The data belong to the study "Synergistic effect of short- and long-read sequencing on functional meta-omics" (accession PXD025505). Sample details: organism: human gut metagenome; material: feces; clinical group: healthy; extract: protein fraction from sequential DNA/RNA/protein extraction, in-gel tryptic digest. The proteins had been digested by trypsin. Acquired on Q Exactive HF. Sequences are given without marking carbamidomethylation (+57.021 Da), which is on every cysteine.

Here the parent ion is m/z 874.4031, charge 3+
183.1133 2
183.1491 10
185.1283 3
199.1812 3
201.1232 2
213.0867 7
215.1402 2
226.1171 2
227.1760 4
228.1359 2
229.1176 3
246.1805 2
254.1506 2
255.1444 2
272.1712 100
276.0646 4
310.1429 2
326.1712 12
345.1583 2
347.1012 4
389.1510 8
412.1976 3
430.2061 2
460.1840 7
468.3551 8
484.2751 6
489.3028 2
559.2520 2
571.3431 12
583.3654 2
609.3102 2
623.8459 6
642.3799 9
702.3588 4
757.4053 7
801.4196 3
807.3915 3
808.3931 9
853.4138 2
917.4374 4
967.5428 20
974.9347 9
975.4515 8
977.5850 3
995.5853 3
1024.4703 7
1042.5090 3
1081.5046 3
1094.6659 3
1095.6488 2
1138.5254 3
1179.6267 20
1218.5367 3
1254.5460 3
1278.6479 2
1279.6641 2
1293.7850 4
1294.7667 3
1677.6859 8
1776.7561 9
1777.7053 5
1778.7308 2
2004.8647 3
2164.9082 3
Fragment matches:
272.17  y2
702.36  y6
801.42  y7
974.93  y17 2+
1024.47  y18 2+
1138.53  y20 2+
1218.54  y21 2+
185.13  b2
345.16  b3
460.18  b4
255.14  y2-NH3
326.17  int. IDP
347.10  int. ACD
Top hit: IACDLVDEGMRTEEEAVAMIDPR as its M+1 isotope
ID confidence: 40%
Alternative assignments: none found
Precursor neutral mass: 2620.187 Da (M+1 peak)